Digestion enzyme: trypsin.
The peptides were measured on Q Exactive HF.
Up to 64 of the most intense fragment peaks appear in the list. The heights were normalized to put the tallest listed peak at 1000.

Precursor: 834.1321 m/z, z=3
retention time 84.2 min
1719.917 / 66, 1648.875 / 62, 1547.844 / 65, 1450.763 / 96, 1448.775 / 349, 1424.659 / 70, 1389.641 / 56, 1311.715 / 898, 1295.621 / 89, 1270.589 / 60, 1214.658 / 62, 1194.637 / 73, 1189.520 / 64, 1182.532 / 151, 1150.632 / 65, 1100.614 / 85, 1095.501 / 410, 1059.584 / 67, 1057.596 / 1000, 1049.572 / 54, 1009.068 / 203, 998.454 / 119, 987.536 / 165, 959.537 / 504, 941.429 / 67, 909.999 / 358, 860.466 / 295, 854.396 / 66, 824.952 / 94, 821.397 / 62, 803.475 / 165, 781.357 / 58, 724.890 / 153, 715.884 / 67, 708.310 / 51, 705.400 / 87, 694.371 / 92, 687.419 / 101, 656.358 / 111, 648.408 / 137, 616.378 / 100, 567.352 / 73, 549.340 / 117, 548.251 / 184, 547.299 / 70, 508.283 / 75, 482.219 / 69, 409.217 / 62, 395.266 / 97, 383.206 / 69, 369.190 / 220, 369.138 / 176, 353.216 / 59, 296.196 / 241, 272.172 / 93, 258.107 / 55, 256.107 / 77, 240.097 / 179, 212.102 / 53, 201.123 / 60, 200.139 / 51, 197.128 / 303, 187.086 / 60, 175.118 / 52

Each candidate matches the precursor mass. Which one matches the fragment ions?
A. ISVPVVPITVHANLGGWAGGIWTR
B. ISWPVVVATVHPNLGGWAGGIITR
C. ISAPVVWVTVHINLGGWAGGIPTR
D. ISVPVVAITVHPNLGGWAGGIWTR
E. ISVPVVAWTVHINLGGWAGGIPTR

Candidate B.

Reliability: 99%
Assigned peaks:
y21^2+ 1057.596
y13 1311.715
y19^2+ 959.537
y18^2+ 909.999
y14 1448.775
int PV 197.128
y17^2+ 860.466
int PVV 296.196
b3-H2O 369.190
y20^2+ 1009.068
y10 987.536
y14^2+ 724.890
y13^2+ 656.358
y7 687.419
y6 616.378
int PVVV 395.266
y16^2+ 824.952
y21^3+ 705.400
y11 1100.614
int PVVVAT 567.352
int WPV 383.206
y14-H2O^2+ 715.884
y17 1719.917
y22^2+ 1150.632
y15 1547.844
y12 1214.658
y16 1648.875
int ATVH 409.217
b2 201.123
int PN 212.102
y1 175.118